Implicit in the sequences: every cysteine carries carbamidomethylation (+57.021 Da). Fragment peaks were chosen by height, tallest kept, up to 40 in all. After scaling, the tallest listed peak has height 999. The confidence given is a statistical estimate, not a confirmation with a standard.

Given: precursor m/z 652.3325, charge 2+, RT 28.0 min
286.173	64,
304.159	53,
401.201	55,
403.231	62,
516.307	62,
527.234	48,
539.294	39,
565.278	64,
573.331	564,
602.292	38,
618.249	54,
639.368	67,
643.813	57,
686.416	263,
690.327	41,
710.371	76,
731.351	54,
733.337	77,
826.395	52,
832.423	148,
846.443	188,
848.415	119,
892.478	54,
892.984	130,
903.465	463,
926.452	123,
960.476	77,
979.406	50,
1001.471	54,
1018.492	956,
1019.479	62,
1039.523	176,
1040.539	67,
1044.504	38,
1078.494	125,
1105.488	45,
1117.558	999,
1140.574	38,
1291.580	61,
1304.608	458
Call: SVVDGCIGLVER, probability 0.99
Modifications: only the fixed ones; Calculated mass: 1302.6602 Da; Explained intensity: 63%; Cleavages seen: 9 of 11; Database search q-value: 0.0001; Measured neutral mass: 1302.650 Da; Residues whose order the peaks leave open: S1-V2, E11-R12
Ions assigned:
m/z 286.17: b3
m/z 304.16: y2
m/z 401.20: b4
m/z 403.23: y3
m/z 516.31: y4
m/z 573.33: y5
m/z 618.25: b6
m/z 643.81: parent-NH3 2+
m/z 686.42: y6
m/z 846.44: y7
m/z 903.47: y8
m/z 1001.47: y9-NH3
m/z 1018.49: y9
m/z 1117.56: y10

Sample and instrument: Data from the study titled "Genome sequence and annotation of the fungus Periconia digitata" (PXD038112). Sample from Periconia digitata. Conditions of this sample: strain: Y3 (CNCM I-4278); material: mycelium. Cleaved with trypsin. Acquisition was done on timsTOF Pro.